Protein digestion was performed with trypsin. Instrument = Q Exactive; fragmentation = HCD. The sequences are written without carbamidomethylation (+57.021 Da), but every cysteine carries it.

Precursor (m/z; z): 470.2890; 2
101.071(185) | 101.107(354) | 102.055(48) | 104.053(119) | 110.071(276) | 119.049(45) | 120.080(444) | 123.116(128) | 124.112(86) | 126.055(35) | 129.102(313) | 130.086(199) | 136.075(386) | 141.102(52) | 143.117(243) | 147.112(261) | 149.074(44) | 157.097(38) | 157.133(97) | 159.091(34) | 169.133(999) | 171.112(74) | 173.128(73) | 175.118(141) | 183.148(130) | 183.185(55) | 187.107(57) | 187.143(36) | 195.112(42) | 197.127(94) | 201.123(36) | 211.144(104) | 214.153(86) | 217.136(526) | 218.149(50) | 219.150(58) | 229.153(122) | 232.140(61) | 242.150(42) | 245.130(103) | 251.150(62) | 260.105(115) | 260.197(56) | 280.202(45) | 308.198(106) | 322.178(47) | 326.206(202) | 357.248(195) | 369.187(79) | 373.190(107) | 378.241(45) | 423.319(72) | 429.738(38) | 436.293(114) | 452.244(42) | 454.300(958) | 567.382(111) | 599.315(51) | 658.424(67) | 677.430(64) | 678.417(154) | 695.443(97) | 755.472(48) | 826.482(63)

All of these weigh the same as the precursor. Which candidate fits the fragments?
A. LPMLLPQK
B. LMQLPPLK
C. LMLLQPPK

B, which is LMQLPPLK. Series b and y, matched ions: 3 for A, 9 for B and 4 for C.

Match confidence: almost certain, 99%
Fragment matches: 147.112 [y1], 260.197 [y2], 357.248 [y3], 454.300 [y4], 567.382 [y5], 695.443 [y6], 826.482 [y7], 245.130 [b2], 373.190 [b3], 129.102 [y1-18], 130.086 [y1-17], 436.293 [y4-18], 678.417 [y6-17], 217.136 [a2], 308.198 [LPP internal], 101.071 [Q immonium], 101.107 [K immonium], 104.053 [M immonium]